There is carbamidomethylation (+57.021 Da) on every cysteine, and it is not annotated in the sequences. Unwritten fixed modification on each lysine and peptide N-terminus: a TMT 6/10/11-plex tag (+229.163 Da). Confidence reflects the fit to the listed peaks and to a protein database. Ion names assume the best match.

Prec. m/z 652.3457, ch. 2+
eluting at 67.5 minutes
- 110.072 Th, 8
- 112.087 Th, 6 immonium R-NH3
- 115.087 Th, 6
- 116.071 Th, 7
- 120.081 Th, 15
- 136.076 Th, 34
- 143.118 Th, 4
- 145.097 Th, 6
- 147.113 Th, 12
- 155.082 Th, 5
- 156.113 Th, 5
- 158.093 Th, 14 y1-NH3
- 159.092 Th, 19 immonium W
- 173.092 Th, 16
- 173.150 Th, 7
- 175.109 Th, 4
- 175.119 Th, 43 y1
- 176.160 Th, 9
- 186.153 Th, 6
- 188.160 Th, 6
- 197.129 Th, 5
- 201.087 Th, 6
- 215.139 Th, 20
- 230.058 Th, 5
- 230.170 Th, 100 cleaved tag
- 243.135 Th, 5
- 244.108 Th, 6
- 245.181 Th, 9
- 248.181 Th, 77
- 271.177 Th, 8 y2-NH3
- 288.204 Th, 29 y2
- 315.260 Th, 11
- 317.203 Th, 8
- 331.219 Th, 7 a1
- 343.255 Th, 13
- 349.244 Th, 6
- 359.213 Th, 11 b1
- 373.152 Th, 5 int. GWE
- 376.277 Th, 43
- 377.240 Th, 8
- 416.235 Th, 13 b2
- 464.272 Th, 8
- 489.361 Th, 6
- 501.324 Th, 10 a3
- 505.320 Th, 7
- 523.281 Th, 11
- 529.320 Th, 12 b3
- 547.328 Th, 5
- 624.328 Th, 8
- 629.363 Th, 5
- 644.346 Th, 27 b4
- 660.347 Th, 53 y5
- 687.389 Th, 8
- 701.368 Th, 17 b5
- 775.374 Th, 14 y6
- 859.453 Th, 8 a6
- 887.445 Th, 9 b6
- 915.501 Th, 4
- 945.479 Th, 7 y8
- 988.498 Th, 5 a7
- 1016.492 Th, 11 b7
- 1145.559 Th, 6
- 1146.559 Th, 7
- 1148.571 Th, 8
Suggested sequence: EGIDGWEIR
Conf.: 99%
Formula: C55[13C]4H91N14[15N]O18 | Monoisotopic mass: 1302.6771 Da | Precursor mass error: -0.2 ppm | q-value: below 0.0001

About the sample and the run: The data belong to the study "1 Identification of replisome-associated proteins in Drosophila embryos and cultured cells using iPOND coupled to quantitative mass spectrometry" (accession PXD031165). Organism(s): Drosophila melanogaster. Sample conditions: extract: iPOND streptavidin pull-down of EdU-labelled nascent chromatin; multiplexed conditions: EdU pulse and thymidine chase replicates. Cleavage enzyme: trypsin. The technique used to fragment the peptides was HCD.